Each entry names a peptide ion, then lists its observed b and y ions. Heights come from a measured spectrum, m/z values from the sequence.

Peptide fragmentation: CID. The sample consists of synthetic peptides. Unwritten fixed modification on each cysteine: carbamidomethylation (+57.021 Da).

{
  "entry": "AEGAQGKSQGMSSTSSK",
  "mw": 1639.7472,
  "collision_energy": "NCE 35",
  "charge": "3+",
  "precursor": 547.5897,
  "x": [201.087, 258.108, 321.664, 329.146, 364.168, 365.180, 392.679, 422.225, 429.209, 456.708, 457.204, 500.224, 509.257, 514.226, 523.240, 566.756, 592.782, 596.289, 642.321, 656.812, 660.796, 692.330, 720.841, 727.329, 729.353, 747.828, 784.351, 785.362],
  "intensity": [90, 50, 10, 50, 20, 20, 10, 30, 20, 10, 130, 30, 80, 60, 50, 20, 160, 150, 50, 230, 20, 90, 1000, 60, 30, 10, 100, 30],
  "assignment": ["b2+", "b3+", "b7++", "b4+", "y7++", "b8++", "y8++", "y4+", "b9++", "y9++", "b5+", "y10++", "y5+", "b6+", "b11++", "b12++", "y12++", "y6+", "b7+", "y13++", "b14++", "y14++", "y15++", "y7+", "b8+", "b16++", "y8+", "y16++"]
}

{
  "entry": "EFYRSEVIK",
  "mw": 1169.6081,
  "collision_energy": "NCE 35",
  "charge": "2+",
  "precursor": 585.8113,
  "x": [260.197, 277.118, 359.265, 406.682, 440.182, 447.756, 456.217, 488.308, 512.759, 521.290, 575.340, 596.283, 683.315, 731.441, 812.357, 894.504, 911.426, 1024.510, 1041.573],
  "intensity": [180, 10, 160, 10, 10, 70, 40, 20, 20, 260, 80, 50, 20, 30, 360, 130, 830, 1000, 40],
  "assignment": ["y2+", "b2+", "y3+", "b6++", "b3+", "y7++", "b7++", "y4+", "b8++", "y8++", "y5+", "b4+", "b5+", "y6+", "b6+", "y7+", "b7+", "b8+", "y8+"]
}

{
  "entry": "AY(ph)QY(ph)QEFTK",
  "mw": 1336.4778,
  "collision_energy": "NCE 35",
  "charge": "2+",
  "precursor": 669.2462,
  "x": [248.160, 315.074, 395.229, 443.133, 512.213, 524.271, 633.728, 652.330, 686.162, 814.221, 895.360, 943.263, 1023.418, 1090.332, 1191.380],
  "intensity": [160, 720, 370, 340, 170, 350, 380, 750, 290, 140, 1000, 220, 930, 210, 150],
  "assignment": ["y2+", "b2+", "y3+", "b3+", "y7++", "y4+", "y8++", "y5+", "b4+", "b5+", "y6+", "b6+", "y7+", "b7+", "b8+"]
}

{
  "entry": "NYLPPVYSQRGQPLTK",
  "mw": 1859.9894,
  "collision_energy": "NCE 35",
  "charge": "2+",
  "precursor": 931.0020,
  "x": [278.114, 391.198, 458.297, 643.377, 687.380, 735.907, 792.449, 799.478, 807.425, 847.435, 857.949, 873.981, 1014.569, 1177.632, 1218.627, 1276.701, 1373.754, 1403.707, 1470.806, 1613.844],
  "intensity": [10, 60, 60, 20, 40, 1000, 130, 20, 20, 20, 30, 20, 40, 50, 20, 10, 50, 90, 340, 20],
  "assignment": ["b2+", "b3+", "y4+", "y6+", "y12++", "y13++", "y14++", "y7+", "b14++", "b7+", "b15++", "y15++", "y9+", "y10+", "b10+", "y11+", "y12+", "b12+", "y13+", "b14+"]
}

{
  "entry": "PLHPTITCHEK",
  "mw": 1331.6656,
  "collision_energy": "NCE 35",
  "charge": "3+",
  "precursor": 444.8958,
  "x": [147.113, 174.605, 207.111, 211.144, 223.132, 273.655, 276.155, 287.126, 330.197, 337.650, 348.203, 380.721, 394.192, 413.214, 460.737, 493.242, 529.266, 546.303, 561.772, 573.245, 593.787, 618.314, 659.388, 674.293, 760.435, 787.377, 888.424, 920.466, 985.477],
  "intensity": [50, 20, 10, 180, 30, 220, 90, 40, 70, 290, 480, 80, 160, 200, 40, 1000, 200, 210, 870, 310, 380, 230, 100, 530, 10, 200, 70, 20, 70],
  "assignment": ["y1+", "b3++", "y3++", "b2+", "b4++", "b5++", "y2+", "y4++", "b6++", "y5++", "b3+", "b7++", "y6++", "y3+", "b8++", "y8++", "b9++", "b5+", "y9++", "y4+", "b10++", "y10++", "b6+", "y5+", "b7+", "y6+", "y7+", "b8+", "y8+"]
}

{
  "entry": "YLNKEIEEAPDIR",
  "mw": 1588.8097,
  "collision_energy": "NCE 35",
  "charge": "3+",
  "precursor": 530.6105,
  "x": [277.155, 350.685, 415.206, 510.256, 519.293, 600.317, 648.335, 657.338, 713.880],
  "intensity": [80, 40, 10, 10, 10, 70, 40, 1000, 80],
  "assignment": ["b2+", "y6++", "y7++", "b8++", "b4+", "y10++", "b5+", "y11++", "y12++"]
}

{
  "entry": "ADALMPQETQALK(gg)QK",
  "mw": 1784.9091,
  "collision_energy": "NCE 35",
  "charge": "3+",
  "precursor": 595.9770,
  "x": [187.071, 258.108, 371.193, 502.233, 517.309, 530.293, 630.393, 642.849, 701.430, 708.369, 764.911, 800.430, 857.943],
  "intensity": [20, 80, 60, 150, 20, 10, 10, 1000, 10, 700, 330, 270, 40],
  "assignment": ["b2+", "b3+", "b4+", "b5+", "y3+", "y8++", "y4+", "y10++", "y5+", "y11++", "y12++", "y13++", "y14++"]
}